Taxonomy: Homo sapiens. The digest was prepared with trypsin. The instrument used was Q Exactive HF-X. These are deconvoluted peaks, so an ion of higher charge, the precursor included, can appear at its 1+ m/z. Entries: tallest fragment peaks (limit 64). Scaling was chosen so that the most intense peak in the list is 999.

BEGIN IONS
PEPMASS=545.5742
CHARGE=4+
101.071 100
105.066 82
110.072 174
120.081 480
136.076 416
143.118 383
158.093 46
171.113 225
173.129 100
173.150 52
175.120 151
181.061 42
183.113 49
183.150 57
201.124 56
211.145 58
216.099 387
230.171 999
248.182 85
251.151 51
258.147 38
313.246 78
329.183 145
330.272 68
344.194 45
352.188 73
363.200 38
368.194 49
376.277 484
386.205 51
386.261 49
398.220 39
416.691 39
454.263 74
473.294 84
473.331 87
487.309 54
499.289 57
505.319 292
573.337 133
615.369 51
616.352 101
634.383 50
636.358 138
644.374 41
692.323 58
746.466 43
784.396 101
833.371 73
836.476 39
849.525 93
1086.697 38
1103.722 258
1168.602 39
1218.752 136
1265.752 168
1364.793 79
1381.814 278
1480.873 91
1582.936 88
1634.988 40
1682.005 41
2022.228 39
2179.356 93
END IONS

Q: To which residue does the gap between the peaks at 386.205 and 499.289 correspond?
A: The residue mass of leucine or isoleucine (L/I) is 113.084, which matches the gap of 113.084.

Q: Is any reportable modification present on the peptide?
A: Yep: a TMT 6/10/11-plex tag on K11 and a TMT 6/10/11-plex tag on K15.

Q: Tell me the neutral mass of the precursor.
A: Neutral mass = 4 × (m/z − 1.00728) = 2178.268 Da.

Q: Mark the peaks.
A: y1 +K(tmt) = 376.277, y2 +E = 505.319, y4 +LQ = 746.466, y5 +K(tmt) = 1103.722, y6 +D = 1218.752, y7 +Y = 1381.814, y8 +V = 1480.873, b2 +AV = 171.113, b3 +S = 258.147, b4 +Q = 386.205, b5 +I = 499.289, y2-H2O = 487.309, y3-H2O = 615.369, y3-NH3 = 616.352, y5-NH3 = 1086.697, y7-NH3 = 1364.793, b4-H2O = 368.194, a2 = 143.118, internal-SQI = 329.183, internal-YDK(tmt) = 636.358, imm Q = 101.071, imm Y = 136.076, cleaved tag = 230.171

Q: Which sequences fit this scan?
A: AVSQIVTVYDK(tmt)LQEK(tmt) [secure, 99%]

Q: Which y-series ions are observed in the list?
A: y1, y2, y4, y5, y6, y7 and y8.

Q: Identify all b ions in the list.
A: b2, b3, b4 and b5.

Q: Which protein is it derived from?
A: E3 ubiquitin-protein ligase BRE1A (RNF20, Q5VTR2), residues 184 to 198.